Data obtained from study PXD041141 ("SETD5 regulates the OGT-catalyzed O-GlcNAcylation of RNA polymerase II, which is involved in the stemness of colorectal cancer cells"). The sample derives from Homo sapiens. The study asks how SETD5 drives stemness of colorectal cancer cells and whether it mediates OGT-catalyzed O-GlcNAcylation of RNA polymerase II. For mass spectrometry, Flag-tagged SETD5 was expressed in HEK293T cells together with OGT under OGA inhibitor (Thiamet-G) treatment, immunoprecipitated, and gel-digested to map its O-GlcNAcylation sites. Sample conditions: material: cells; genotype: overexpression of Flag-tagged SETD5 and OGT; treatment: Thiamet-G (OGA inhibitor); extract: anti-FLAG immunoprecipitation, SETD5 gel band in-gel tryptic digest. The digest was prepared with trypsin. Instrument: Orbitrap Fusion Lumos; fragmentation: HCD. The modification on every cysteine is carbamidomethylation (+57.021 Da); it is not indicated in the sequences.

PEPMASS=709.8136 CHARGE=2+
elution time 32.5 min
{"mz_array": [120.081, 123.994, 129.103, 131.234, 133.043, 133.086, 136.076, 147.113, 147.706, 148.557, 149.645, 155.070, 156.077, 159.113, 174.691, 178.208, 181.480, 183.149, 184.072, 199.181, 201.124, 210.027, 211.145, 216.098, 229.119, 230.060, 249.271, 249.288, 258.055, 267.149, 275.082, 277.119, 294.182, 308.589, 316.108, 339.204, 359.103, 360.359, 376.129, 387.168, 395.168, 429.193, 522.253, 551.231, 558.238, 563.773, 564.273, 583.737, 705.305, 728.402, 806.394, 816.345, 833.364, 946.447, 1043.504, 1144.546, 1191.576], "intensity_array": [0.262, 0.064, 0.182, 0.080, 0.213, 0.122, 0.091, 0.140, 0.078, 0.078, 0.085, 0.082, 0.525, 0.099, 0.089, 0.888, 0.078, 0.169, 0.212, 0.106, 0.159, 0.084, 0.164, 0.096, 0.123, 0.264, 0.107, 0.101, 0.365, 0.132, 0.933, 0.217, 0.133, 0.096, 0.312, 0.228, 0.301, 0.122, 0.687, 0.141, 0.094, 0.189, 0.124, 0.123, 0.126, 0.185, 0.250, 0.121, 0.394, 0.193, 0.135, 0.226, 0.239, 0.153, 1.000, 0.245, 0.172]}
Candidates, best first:
#1 CNTPLQFELCH - almost certain, 99%
Modified residues: only the fixed ones | Calculated mass: 1417.6119 Da | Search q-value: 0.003 | Neutral mass: 1417.613 Da | Cleavage: one end was not made by the enzyme
Ions assigned: 120.081 -> immonium F | 133.043 -> a(1) | 156.077 -> y(1) | 183.149 -> internal PL-28 | 211.145 -> internal PL | 216.098 -> internal NT | 258.055 -> b(2)-17 | 275.082 -> b(2) | 277.119 -> internal FE | 316.108 -> y(2) | 339.204 -> internal PLQ | 359.103 -> b(3)-17 | 376.129 -> b(3) | 429.193 -> y(3) | 522.253 -> y(8)^2 | 558.238 -> y(4) | 563.773 -> y(9)-18^2 | 564.273 -> y(9)-18^2 13C | 705.305 -> y(5) | 728.402 -> internal PLQFEL | 816.345 -> y(6)-17 | 833.364 -> y(6) | 946.447 -> y(7) | 1043.504 -> y(8) | 1144.546 -> y(9)